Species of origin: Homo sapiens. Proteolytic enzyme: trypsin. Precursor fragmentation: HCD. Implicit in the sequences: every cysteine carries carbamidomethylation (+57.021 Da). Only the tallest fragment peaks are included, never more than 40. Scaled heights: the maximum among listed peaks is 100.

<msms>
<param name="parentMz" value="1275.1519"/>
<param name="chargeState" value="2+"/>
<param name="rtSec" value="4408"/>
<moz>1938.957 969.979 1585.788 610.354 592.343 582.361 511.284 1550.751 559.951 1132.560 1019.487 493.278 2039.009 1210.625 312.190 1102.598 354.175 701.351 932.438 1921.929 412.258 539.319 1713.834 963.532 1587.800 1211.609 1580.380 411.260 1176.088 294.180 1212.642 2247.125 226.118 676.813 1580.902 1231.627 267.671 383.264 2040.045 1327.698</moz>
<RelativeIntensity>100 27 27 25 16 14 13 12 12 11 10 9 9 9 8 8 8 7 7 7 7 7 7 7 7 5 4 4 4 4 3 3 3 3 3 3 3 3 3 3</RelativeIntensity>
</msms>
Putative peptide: GAAPTLVPQQPEQVLSSGSPAASEAR isolated at M+1
Probability correct: 90%
Lower-ranked matches: -
Modifications: none
Molecular formula: C108H178N32O39
Calculated monoisotopic mass: 2547.2929 Da
Intensity explained: 77%
Cleavages seen: 10 of 25
Precursor neutral mass: 2548.289 Da (M+1 peak)
Residues whose order the peaks leave open: G1-A2, A3-L6, P8-Q9, P11-Q13, S17-S19, P20-R26
Assigned peaks:
* 226.118 = int PQ
* 294.180 = int PTL-H2O
* 312.190 = int PTL
* 354.175 = int PQQ
* 411.260 = int PTLV
* 493.278 = b6-H2O
* 511.284 = b6
* 582.361 = a7
* 592.343 = b7-H2O
* 610.354 = b7
* 701.351 = y7
* 932.438 = y10
* 963.532 = b10
* 969.979 = y19++
* 1019.487 = y11
* 1132.560 = y12
* 1210.625 = y24++
* 1231.627 = y13
* 1585.788 = y16
* 1713.834 = y17
* 1921.929 = y19-NH3
* 1938.957 = y19